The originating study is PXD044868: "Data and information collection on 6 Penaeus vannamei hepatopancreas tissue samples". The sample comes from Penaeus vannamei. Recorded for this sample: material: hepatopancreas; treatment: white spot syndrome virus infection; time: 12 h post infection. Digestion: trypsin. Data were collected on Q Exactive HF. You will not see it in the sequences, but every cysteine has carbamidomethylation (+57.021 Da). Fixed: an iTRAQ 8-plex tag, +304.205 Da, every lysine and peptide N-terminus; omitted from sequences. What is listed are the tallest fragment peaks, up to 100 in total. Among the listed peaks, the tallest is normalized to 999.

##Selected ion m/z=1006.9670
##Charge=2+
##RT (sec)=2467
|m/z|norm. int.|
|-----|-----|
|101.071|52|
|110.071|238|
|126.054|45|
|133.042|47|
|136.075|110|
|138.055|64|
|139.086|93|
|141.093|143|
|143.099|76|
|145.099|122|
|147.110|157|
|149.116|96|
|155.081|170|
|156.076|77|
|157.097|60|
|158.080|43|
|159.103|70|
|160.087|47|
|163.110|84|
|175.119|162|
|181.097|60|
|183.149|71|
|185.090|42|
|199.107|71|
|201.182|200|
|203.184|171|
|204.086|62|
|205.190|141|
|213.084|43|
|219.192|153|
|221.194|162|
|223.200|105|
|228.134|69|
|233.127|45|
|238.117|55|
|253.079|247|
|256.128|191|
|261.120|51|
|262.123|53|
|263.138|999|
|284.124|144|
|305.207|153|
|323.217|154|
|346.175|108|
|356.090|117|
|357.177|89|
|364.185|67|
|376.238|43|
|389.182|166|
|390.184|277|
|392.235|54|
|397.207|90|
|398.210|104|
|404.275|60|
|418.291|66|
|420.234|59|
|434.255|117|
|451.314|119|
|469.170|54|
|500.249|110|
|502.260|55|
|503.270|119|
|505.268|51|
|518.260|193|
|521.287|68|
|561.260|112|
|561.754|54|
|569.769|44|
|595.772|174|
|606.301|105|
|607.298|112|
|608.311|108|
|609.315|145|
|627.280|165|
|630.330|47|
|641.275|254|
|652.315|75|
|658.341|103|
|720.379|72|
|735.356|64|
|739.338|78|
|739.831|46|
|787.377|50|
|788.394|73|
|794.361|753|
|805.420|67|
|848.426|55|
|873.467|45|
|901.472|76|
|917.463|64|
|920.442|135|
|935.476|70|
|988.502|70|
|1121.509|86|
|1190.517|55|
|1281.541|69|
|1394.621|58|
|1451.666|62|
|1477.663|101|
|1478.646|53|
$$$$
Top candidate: ESHFDSNCITPGTPF, probability 99%
PTMs: only the fixed ones; Elemental formula: C81[13C]7H129N22[15N]O29S; Cleavages seen: 11 of 14; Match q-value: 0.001; Species: Penaeus vannamei; Cleavage: one end was not made by the enzyme
Assigned peaks:
110.071 → imm H
133.042 → imm C(cam)
238.117 → internal TPG-H2O
256.128 → internal TPG
263.138 → y2
346.175 → y3-H2O
357.177 → internal TPGT
364.185 → y3
434.255 → b1
500.249 → y5-H2O
503.270 → b2-H2O
518.260 → y5
521.287 → b2
561.260 → b7++
641.275 → b8++
658.341 → b3
739.338 → b10-H2O++
739.831 → b10-NH3++
805.420 → b4
920.442 → b5
1121.509 → b7
1190.517 → y11-H2O
1281.541 → b8
1394.621 → b9
1477.663 → b10-H2O
1478.646 → b10-NH3